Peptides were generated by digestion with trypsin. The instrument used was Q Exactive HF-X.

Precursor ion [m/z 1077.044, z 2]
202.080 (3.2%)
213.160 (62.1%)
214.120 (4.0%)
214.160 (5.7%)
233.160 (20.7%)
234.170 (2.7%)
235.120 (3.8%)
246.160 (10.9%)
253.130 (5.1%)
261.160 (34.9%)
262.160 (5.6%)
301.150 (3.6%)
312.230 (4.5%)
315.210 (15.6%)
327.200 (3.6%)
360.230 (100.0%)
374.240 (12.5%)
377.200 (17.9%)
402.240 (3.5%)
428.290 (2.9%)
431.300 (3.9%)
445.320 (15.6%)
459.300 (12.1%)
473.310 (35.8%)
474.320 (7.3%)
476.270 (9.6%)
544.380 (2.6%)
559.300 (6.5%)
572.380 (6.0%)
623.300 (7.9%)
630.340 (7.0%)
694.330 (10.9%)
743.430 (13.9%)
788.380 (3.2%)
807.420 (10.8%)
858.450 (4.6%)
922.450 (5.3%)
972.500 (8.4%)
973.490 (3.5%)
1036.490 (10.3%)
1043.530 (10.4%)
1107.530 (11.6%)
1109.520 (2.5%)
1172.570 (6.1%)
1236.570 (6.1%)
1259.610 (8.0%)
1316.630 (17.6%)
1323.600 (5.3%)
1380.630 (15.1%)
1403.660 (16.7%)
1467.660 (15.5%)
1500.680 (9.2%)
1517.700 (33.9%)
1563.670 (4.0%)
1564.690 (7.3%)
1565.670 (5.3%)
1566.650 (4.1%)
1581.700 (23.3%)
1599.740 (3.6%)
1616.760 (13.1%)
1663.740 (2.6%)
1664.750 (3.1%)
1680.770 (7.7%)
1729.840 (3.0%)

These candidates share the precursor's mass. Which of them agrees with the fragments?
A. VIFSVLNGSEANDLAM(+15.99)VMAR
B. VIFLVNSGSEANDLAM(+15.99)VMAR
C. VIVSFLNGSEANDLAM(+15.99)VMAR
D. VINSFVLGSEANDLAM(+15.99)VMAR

B
Compare the matched b and y ions: 14 for A, 19 for B, 14 for C and 14 for D.

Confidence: almost certain
Fragment ions:
213.160 b(2)
214.120 int. VN
246.160 y(2)
261.160 int. IF
301.150 int. VNS
360.230 b(3)
377.200 y(3)
445.320 a(4)
473.310 b(4)
476.270 y(4)
559.300 y(5)-CH4SO
572.380 b(5)
623.300 y(5)
630.340 y(6)-CH4SO
694.330 y(6)
807.420 y(7)
858.450 y(8)-CH4SO
922.450 y(8)
972.500 y(9)-CH4SO
1036.490 y(9)
1043.530 y(10)-CH4SO
1107.530 y(10)
1172.570 y(11)-CH4SO
1236.570 y(11)
1259.610 y(12)-CH4SO
1316.630 y(13)-CH4SO
1323.600 y(12)
1380.630 y(13)
1403.660 y(14)-CH4SO
1467.660 y(14)
1517.700 y(15)-CH4SO
1563.670 y(15)-H2O
1564.690 y(15)-NH3
1581.700 y(15)
1663.740 y(16)-NH3
1664.750 y(16)-NH3 13C
1680.770 y(16)